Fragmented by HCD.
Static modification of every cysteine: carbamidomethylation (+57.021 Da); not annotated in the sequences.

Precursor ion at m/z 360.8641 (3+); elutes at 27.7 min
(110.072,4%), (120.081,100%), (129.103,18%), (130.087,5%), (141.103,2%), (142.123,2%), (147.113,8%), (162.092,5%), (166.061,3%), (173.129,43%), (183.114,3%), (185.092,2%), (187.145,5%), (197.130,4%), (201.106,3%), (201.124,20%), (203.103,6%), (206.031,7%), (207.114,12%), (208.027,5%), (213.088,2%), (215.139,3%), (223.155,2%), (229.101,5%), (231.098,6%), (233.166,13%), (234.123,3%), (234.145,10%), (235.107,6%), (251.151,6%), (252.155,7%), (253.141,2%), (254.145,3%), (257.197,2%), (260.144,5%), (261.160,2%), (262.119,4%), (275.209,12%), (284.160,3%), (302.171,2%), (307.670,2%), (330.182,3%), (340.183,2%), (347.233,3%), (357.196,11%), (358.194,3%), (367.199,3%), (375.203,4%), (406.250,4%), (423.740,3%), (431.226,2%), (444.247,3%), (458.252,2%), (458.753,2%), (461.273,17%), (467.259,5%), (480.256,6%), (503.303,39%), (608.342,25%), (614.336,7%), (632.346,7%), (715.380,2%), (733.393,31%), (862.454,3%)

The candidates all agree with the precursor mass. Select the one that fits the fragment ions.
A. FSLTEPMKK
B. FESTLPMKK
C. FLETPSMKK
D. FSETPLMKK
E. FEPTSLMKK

Best fit: A

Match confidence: 0.99
Fragment ions:
120.081	imm(F)
129.103	y1-18
130.087	y1-17
147.113	y1
173.129	SL-28 internal
183.114	SL-18 internal
187.145	LT-28 internal
197.130	LT-18 internal
201.106	PM-28 internal
201.124	SL internal
203.103	TE-28 internal
207.114	a2
213.088	TE-18 internal
215.139	LT internal
229.101	PM internal
231.098	TE internal
235.107	b2
252.155	y4^2
257.197	y2-18
260.144	MK internal
275.209	y2
284.160	SLT-18 internal
302.171	SLT internal
307.670	y5-18^2
330.182	b3-18
357.196	PMK internal
358.194	y6-18^2
367.199	y6^2
406.250	y3
423.740	y7^2
431.226	b4-18
458.252	y8-18^2
458.753	y8-18^2 M+1
467.259	y8^2
503.303	y4
614.336	y5-18
632.346	y5
715.380	y6-18
733.393	y6